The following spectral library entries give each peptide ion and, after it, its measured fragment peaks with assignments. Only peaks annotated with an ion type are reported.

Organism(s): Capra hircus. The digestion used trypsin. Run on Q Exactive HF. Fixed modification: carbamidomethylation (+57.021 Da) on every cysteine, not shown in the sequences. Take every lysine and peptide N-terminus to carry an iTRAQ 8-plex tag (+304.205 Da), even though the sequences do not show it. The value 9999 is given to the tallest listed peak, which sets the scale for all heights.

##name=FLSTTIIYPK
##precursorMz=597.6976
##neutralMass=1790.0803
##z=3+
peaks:
136.076; 8842 [imm Y]
227.174; 558 [internal II]
274.687; 5576 [y2++]
305.208; 2336 [tag ion]
424.283; 584 [a1]
451.316; 7143 [y1]
452.275; 6279 [b1]
537.370; 610 [a2]
548.366; 9999 [y2]
565.360; 3650 [b2]
634.382; 1144 [b3-H2O]
652.391; 1972 [b3]
711.431; 861 [y3]
735.429; 1960 [b4-H2O]
753.446; 1042 [b4]
836.478; 5844 [b5-H2O]
854.487; 3388 [b5]
949.559; 1703 [b6-H2O]
967.576; 1605 [b6]
Estimated confidence: 99%

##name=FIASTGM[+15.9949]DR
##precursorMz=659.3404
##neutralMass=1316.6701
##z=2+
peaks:
112.087; 1778 [imm R-NH3]
158.093; 1120 [y1-NH3]
175.119; 9999 [y1]
273.120; 1524 [y2-NH3]
290.147; 1966 [y2]
305.210; 1859 [tag ion]
424.281; 3097 [a1]
430.203; 922 [y4-CH4SO]
452.276; 9342 [b1]
531.252; 1022 [y5-CH4SO]
537.368; 1014 [a2]
565.359; 2750 [b2]
627.341; 5211 [precursor-CH4SO++]
636.398; 2093 [b3]
682.280; 659 [y6]
689.322; 5859 [y7-CH4SO]
723.429; 590 [b4]
753.323; 763 [y7]
802.405; 7720 [y8-CH4SO]
866.403; 882 [y8]
Estimated confidence: 99%